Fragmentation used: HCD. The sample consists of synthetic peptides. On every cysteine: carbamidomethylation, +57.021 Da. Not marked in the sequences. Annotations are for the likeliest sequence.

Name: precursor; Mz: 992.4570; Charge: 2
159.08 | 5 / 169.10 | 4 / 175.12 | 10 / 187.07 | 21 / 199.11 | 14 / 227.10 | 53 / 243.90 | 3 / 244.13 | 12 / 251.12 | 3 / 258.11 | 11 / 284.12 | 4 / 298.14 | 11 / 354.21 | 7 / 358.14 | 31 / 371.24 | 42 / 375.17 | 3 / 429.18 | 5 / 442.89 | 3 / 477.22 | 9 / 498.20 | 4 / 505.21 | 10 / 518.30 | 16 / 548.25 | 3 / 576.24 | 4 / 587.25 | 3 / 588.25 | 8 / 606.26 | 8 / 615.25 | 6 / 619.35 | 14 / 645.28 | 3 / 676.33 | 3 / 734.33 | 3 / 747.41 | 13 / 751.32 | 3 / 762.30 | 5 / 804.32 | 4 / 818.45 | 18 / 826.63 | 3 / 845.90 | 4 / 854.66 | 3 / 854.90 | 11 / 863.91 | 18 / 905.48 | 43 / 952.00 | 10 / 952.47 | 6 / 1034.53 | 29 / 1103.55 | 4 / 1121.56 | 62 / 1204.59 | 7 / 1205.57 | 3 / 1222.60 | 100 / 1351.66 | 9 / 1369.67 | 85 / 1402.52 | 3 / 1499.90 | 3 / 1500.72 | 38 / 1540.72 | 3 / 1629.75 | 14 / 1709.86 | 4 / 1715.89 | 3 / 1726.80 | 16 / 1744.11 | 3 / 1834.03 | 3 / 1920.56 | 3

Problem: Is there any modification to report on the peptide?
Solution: None.

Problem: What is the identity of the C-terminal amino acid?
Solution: Arginine, symbol R.

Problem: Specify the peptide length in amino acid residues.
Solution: 18 residues.

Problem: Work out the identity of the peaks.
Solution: 159.08 [a2+], 169.10 [AP internal], 175.12 [y1+], 187.07 [b2+], 199.11 [PE-CO internal], 227.10 [PE internal], 258.11 [b3+], 298.14 [EAP internal], 354.21 [y3-NH3+], 358.14 [PEM internal], 371.24 [y3+], 429.18 [APEM internal], 505.21 [PEMF internal], 518.30 [y4+], 606.26 [PEMFT internal], 615.25 [b6+], 619.35 [y5+], 676.33 [y12-H2O++], 747.41 [y6+], 762.30 [b7+], 818.45 [y7+], 854.90 [y15-H2O++], 863.91 [y15++], 905.48 [y8+], 1034.53 [y9+], 1103.55 [y10-H2O+], 1121.56 [y10+], 1204.59 [y11-H2O+], 1205.57 [y11-NH3+], 1222.60 [y11+], 1351.66 [y12-H2O+], 1369.67 [y12+], 1500.72 [y13+], 1629.75 [y14+], 1726.80 [y15+]

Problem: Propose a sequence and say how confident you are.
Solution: {"GEAPEMFTSESAQTFPVR": "99%"}

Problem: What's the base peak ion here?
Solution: At m/z 1222.60: y11+, corresponding to the last 11 residues (TSESAQTFPVR), charge 1+.

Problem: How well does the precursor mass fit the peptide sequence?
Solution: The expected m/z is 992.4595, making the error -2.5 ppm.